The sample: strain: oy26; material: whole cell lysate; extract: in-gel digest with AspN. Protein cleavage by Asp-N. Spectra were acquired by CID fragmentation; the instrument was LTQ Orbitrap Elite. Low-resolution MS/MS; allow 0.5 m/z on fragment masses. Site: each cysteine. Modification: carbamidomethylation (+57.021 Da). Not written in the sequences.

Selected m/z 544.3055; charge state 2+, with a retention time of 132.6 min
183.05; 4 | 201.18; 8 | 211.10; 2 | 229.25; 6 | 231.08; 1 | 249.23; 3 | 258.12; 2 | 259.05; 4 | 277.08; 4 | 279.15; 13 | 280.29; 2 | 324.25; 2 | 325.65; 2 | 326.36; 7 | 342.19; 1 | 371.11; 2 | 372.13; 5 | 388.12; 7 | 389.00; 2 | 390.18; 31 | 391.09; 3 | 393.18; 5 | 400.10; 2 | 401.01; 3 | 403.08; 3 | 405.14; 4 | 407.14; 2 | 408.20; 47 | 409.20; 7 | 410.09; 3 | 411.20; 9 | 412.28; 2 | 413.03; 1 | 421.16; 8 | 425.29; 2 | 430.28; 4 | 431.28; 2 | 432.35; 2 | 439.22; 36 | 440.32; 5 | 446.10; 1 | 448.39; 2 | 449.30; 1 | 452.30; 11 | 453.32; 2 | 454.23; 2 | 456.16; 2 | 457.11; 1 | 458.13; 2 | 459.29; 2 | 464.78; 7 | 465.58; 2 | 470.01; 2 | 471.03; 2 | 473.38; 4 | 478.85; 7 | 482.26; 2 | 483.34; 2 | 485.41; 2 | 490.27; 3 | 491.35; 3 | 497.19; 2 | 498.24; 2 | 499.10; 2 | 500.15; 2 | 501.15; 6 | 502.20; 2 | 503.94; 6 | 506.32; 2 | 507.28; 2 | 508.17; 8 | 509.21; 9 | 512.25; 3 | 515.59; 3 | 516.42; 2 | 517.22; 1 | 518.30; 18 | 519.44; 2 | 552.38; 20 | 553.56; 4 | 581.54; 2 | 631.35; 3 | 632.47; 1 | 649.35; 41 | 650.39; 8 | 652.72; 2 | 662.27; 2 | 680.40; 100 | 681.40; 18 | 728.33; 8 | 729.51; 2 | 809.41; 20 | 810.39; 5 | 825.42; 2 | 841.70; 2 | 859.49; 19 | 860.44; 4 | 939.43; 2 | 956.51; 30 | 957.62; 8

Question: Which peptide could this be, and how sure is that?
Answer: DLPILQEFL, probability 0.99

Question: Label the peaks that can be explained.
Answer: 201.18 -> a(2) | 211.10 -> b(2)-H2O | 229.25 -> b(2) | 279.15 -> y(2) | 390.18 -> y(3)-H2O | 391.09 -> y(3)-H2O 13C | 408.20 -> y(3) | 409.20 -> y(3) 13C | 411.20 -> a(4) | 421.16 -> b(4)-H2O | 439.22 -> b(4) | 440.32 -> b(4) 13C | 518.30 -> y(4)-H2O | 519.44 -> y(4)-H2O 13C | 552.38 -> b(5) | 553.56 -> b(5) 13C | 631.35 -> y(5)-H2O | 632.47 -> y(5)-H2O 13C | 649.35 -> y(5) | 650.39 -> y(5) 13C | 680.40 -> b(6) | 681.40 -> b(6) 13C | 809.41 -> b(7) | 810.39 -> b(7) 13C | 859.49 -> y(7) | 860.44 -> y(7) 13C | 956.51 -> b(8) | 957.62 -> b(8) 13C

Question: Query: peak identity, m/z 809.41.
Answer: Peak m/z 809.41 -> b(7): the first 7 residues (DLPILQE), charge 1+.

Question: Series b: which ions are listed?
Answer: b2, b4, b5, b6, b7 and b8.